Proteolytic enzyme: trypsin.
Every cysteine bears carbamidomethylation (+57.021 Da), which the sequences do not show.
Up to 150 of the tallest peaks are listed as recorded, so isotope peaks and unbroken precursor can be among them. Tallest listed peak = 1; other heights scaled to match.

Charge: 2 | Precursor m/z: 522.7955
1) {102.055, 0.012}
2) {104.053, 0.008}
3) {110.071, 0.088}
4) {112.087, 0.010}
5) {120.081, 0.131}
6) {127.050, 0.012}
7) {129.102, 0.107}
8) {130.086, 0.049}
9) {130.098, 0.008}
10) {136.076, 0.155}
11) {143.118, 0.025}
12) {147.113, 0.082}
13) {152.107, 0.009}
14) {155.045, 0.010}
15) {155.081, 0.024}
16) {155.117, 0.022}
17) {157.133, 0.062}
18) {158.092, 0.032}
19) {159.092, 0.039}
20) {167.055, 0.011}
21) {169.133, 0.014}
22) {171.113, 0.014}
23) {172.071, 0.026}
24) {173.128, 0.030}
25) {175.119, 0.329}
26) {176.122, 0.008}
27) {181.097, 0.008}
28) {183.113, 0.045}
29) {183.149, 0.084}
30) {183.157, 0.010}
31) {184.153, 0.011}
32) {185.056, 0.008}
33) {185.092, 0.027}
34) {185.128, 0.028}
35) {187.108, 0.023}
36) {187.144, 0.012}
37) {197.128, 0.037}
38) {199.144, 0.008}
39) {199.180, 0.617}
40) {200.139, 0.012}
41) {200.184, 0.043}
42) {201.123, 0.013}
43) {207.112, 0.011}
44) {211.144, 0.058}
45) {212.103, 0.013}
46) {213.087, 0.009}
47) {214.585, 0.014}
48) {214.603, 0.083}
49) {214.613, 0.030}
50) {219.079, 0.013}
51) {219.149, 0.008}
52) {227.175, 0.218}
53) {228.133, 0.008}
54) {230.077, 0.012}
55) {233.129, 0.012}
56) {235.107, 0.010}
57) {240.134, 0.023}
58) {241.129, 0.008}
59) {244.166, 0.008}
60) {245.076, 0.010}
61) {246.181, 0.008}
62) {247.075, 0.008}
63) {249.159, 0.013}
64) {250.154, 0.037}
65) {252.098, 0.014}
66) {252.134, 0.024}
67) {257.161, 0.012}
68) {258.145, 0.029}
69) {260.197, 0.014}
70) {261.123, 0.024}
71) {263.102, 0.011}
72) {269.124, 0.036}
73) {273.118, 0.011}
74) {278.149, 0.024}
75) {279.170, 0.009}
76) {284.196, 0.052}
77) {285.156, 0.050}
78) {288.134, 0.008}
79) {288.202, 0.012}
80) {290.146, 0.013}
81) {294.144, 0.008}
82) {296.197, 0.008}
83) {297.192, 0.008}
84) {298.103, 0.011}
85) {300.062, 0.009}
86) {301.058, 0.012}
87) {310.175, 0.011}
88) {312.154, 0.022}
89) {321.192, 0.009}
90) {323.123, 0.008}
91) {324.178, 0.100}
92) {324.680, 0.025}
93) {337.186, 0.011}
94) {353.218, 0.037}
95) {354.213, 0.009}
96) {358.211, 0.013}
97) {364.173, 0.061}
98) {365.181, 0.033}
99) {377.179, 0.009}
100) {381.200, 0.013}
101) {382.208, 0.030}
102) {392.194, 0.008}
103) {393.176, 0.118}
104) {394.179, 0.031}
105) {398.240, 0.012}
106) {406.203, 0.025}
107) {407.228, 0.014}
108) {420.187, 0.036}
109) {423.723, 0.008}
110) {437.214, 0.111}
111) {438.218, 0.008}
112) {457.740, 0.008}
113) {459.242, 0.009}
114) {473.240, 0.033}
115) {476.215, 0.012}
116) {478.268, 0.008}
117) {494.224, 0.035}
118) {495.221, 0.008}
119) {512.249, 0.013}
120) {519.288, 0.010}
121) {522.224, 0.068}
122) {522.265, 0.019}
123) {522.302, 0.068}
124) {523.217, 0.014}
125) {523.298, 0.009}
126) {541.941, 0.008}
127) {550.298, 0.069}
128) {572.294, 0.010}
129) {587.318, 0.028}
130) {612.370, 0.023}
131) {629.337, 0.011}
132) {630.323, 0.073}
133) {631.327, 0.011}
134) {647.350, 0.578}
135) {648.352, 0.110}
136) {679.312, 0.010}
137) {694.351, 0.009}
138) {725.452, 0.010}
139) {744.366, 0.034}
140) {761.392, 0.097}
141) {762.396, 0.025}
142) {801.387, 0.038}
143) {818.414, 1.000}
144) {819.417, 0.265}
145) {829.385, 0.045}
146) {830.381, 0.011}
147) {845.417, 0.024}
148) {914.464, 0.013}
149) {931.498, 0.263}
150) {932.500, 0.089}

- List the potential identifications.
  ILGNPLFDR
Chance of being right: 0.99

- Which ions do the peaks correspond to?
  818.414,y7
199.180,a2
647.350,y5
175.119,y1
819.417,y7+i
931.498,y8
227.175,b2
120.081,immonium F
437.214,y3
648.352,y5+i
324.178,y5(2+)
761.392,y6
932.500,y8+i
183.149,PL-CO internal
630.323,y5-NH3
550.298,y4
211.144,PL internal
284.196,b3
285.156,LGN internal
200.184,a2+i
801.387,y7-NH3
420.187,y3-NH3
269.124,GNP internal
744.366,y6-NH3
473.240,PLFD internal
158.092,y1-NH3
382.208,LGNP internal
172.071,GN internal
762.396,y6+i
324.680,y5(2+)+i
143.118,LG-CO internal
171.113,LG internal
290.146,y2
212.103,NP internal
914.464,y8-NH3
381.200,y6(2+)
358.211,PLF internal
398.240,b4
273.118,y2-NH3
631.327,y5-NH3+i
263.102,FD internal
629.337,y5-H2O
184.153,PL-CO internal+i
112.087,immonium R-NH3
235.107,FD-CO internal
457.740,y8-NH3(2+)
438.218,y3+i
478.268,b5-NH3
176.122,y1+i

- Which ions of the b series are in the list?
  b2, b3 and b4.

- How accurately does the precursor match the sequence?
  The computed m/z is 522.7955; the error is therefore +0.1 ppm.